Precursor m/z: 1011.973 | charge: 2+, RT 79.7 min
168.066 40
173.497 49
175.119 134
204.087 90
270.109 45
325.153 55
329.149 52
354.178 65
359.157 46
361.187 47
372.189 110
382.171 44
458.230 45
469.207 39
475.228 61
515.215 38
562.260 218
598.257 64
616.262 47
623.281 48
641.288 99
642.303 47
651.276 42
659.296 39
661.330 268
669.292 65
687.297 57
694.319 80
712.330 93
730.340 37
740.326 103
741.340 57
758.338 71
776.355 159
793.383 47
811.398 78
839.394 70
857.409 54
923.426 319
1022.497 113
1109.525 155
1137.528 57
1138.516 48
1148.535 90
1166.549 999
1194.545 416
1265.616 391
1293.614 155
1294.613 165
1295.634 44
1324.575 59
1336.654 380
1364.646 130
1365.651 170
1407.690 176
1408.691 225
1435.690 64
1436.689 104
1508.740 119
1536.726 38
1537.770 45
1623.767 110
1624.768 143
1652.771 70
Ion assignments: 175.12 -> y1 +R, 361.19 -> y3 +AD, 475.23 -> y4 +N, 562.26 -> y5 +S, 661.33 -> y6 +V, 776.36 -> y7 +D, 923.43 -> y8 +F, 1022.50 -> y9 +V, 1109.53 -> y10 +S, 1166.55 -> y11 +G, 1265.62 -> y12 +V, 1336.65 -> y13 +A, 1407.69 -> y14 +A, 1508.74 -> y15 +T, 1623.77 -> y16 +D, 515.22 -> b6, 616.26 -> b7 +T, 687.30 -> b8 +A, 758.34 -> b9 +A, 857.41 -> b10 +V, 1148.54 -> y11-H2O, 382.17 -> b5-H2O, 669.29 -> b8-H2O, 740.33 -> b9-H2O, 839.39 -> b10-H2O, 730.34 -> a9, 329.15 -> GGVD internal, 359.16 -> DTAA internal, 372.19 -> VSNA internal, 1408.69 -> y14 13C, 1624.77 -> y16 13C
Best match: GT[+27.9949]GGVDTAAVGSVFDVSNADR
Certainty: less likely, 25%
Runners-up: GTGGVDT[+27.9949]AAVGSVFDVSNADR, less likely, 15%; [+27.9949]-GTGGVDTAAVGSVFDVSNADR, less likely, 10%
The fragments leave the site open.

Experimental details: The sample originates from Sus scrofa. The study compares the proteomes of decellularized extracellular matrix (dECM) biomaterials from two porcine tissue sources. Native vocal fold tissue, vocal fold dECM, and a commercial small intestinal submucosa dECM were each analysed in six runs. Sample conditions: material: vocal fold; treatment: decellularized. The digestion used trypsin. Spectra were acquired on Orbitrap Fusion.